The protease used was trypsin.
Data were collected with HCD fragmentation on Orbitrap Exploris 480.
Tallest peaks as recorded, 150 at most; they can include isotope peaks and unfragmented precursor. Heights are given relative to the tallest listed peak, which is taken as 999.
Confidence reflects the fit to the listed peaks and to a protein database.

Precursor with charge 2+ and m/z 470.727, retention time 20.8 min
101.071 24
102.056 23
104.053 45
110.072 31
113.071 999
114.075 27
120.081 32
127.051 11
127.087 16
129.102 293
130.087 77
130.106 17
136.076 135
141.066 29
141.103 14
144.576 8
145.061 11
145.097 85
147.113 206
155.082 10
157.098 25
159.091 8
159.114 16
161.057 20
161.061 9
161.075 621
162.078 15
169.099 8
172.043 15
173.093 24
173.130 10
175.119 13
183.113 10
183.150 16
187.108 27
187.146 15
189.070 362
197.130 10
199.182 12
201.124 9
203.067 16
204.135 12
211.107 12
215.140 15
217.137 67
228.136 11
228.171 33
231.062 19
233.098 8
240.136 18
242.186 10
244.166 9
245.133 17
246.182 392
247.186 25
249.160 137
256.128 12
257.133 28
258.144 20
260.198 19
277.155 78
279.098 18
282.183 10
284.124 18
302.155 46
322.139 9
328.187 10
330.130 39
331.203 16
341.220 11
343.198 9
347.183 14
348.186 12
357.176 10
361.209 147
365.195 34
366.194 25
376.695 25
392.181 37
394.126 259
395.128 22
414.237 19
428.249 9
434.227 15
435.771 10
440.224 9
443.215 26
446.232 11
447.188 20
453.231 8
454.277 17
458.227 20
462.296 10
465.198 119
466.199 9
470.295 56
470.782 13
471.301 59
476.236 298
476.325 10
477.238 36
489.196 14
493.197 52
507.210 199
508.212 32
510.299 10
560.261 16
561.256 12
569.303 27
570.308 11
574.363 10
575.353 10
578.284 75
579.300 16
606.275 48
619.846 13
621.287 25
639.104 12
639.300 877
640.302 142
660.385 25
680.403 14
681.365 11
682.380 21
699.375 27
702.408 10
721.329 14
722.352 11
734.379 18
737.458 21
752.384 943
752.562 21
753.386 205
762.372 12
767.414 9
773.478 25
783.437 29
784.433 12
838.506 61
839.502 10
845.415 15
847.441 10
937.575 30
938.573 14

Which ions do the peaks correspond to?
147.11 y1 +K, 246.18 y2 +V, 361.21 y3 +D, 476.24 y4 +D, 639.30 y5 +Y, 752.38 y6 +L, 376.70 y6^2, 189.07 b2 +GM, 302.16 b3 +L, 129.10 y1-H2O, 130.09 y1-NH3, 228.17 y2-H2O, 343.20 y3-H2O, 458.23 y4-H2O, 621.29 y5-H2O, 734.38 y6-H2O, 161.08 a2, 203.07 int. DD-CO, 217.14 int. ML-CO, 231.06 int. DD, 245.13 int. ML, 249.16 int. LY-CO, 277.16 int. LY, 279.10 int. YD, 330.13 int. DDV, 392.18 int. LYD, 394.13 int. YDD, 493.20 int. YDDV, 507.21 int. LYDD, 104.05 Imm-M, 136.08 Imm-Y, 130.11 y1-H2O M+1, 162.08 a2 M+1, 247.19 y2 M+1, 395.13 int. YDD M+1, 477.24 y4 M+1, 508.21 int. LYDD M+1, 640.30 y5 M+1, 753.39 y6 M+1

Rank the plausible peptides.
GMLYDDVK (almost certain, 99%)
Likely co-fragmented peptide: TADSVVTFKTTIK [z=3] - 173.09 b2, 260.20 y2, 462.30 y4, 737.46 y6, 838.51 y7, 937.58 y8